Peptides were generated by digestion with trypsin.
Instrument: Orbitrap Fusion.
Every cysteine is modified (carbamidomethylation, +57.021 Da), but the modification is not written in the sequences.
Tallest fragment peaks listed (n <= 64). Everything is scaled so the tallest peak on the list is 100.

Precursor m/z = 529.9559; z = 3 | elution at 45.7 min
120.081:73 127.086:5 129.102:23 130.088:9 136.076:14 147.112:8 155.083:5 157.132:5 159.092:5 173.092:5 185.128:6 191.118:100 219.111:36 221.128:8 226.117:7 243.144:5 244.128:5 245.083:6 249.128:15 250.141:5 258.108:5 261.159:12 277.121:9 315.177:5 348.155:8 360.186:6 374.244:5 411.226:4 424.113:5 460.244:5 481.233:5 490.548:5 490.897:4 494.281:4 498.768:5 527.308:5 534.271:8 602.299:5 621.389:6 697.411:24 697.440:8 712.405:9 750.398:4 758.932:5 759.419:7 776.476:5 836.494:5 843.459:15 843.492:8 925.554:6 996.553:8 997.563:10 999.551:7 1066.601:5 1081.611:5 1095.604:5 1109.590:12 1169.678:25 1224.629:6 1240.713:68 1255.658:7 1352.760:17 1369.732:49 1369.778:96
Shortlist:
#1 AFEAGLRPIVCINK: almost certain, 99%
PTMs: only the fixed ones; Molecular formula: C71H118N20O19S; Precursor error: -9.1 ppm; Bonds covered: 9 of 13; Precursor neutral mass: 1586.846 Da; Order not fixed by the main ion series: G5-R7, P8-V10
Ion assignments: a2 at 191.118; y12 at 1369.778; immonium F at 120.081; y11 at 1240.713; b2 at 219.111; y10 at 1169.678; y1-H2O at 129.102; y12-NH3 at 1352.760; y2 at 261.159; internal FE at 277.121; y1-NH3 at 130.088; y4 at 534.271; y1 at 147.112; b3 at 348.155; y7 at 843.492; y2-NH3 at 244.128; internal EAG at 258.108; y2-H2O at 243.144; y3 at 374.244; y13^2 at 758.932; y13-NH3^2 at 750.398